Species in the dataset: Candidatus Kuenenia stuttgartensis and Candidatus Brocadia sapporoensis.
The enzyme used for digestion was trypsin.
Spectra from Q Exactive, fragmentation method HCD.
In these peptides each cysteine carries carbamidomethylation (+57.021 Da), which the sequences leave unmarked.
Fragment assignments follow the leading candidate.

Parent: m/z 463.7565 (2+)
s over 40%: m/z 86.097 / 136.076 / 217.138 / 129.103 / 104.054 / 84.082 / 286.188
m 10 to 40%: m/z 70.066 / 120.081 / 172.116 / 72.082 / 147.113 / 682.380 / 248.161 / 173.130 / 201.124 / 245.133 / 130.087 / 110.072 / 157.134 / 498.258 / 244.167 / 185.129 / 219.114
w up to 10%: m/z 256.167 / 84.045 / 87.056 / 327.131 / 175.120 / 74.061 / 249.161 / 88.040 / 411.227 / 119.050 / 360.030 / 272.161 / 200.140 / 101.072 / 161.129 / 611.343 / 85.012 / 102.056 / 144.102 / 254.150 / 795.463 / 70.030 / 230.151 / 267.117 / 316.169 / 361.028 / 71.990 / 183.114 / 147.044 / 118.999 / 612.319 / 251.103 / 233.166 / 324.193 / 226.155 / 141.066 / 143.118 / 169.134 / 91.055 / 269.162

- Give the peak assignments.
  imm(T) 74.061, imm(K-NH3) 84.082, imm(L/I) 86.097, imm(M) 104.054, y1-H2O 129.103, y1-NH3 130.087, imm(Y) 136.076, y1 147.113, int(LA-CO) 157.134, int(LS-CO) 173.130, int(LS-H2O) 183.114, int(LA) 185.129, int(LS) 201.124, a2 217.138, y2-H2O 230.151, b2 245.133, y2 248.161, int(SY) 251.103, int(ALS-H2O) 254.150, int(ALS) 272.161, b3 316.169, y3 411.227, y4 498.258, y5 611.343, y6 682.380, y7 795.463

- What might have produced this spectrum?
  MLALSYTK
Conf.: near certain, 99%

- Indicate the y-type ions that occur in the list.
  y1, y2, y3, y4, y5, y6 and y7.

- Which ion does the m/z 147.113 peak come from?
  The ion y1 gives the peak at m/z 147.113; it corresponds to the last residue (K), charge 1+.

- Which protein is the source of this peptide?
  Uncharacterized protein (KsCSTR_36770, Q1Q6D5, Kuenenia stuttgartiensis), residues 146 to 153.